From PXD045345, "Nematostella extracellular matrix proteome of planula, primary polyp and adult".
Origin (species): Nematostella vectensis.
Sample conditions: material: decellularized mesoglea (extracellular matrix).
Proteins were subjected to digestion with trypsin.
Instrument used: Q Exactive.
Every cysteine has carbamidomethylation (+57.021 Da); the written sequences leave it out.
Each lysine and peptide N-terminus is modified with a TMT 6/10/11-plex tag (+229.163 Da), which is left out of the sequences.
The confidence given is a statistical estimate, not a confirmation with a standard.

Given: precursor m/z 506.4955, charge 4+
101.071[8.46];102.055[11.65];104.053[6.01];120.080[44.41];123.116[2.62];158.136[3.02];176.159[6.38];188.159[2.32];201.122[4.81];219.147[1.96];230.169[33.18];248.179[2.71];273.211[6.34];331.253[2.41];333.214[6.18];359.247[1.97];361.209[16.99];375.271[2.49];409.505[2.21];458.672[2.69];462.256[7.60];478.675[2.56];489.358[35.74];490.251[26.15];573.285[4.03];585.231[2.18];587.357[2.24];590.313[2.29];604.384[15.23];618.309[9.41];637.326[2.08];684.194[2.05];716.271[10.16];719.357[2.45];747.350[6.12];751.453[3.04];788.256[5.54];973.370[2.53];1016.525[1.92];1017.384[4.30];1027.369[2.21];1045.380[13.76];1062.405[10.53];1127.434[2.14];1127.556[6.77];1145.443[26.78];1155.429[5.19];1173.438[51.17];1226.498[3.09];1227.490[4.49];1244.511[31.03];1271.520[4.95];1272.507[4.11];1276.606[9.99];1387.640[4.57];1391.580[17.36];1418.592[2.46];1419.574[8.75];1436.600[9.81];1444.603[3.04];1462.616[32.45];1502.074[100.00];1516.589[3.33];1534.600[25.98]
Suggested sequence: MEQEMEQVFDIK, carrying a calcium ion in place of two protons (+37.947 Da) at an undetermined site
Estimated confidence: fairly high, 90%
Source protein: Septin (NEMVEDRAFT_v1g172695, A7SP25); Protein's organism: Nematostella vectensis
Ion assignments: 1173.438: b7 | 120.080: Imm-F | 489.358: y2 | 230.169: cleaved tag | 1244.511: a8 | 1145.443: a7 | 490.251: b2 | 1534.600: b10 | 1391.580: a9 | 361.209: b1 | 604.384: y3 | 1045.380: b6 | 102.055: Imm-E | 1276.606: y8 | 618.309: b3 | 1419.574: b9 | 101.071: Imm-Q | 462.256: a2 | 1127.556: y7-H2O | 333.214: a1 | 747.350: b4 | 104.053: Imm-M | 1155.429: b7-H2O | 1387.640: y9-H2O | 1017.384: a6 | 1272.507: b8 | 573.285: y7^2 | 1516.589: b10-H2O | 751.453: y4 | 719.357: a4 | 590.313: a3 | 587.357: y3-NH3 | 1027.369: b6-H2O | 359.247: y1-NH3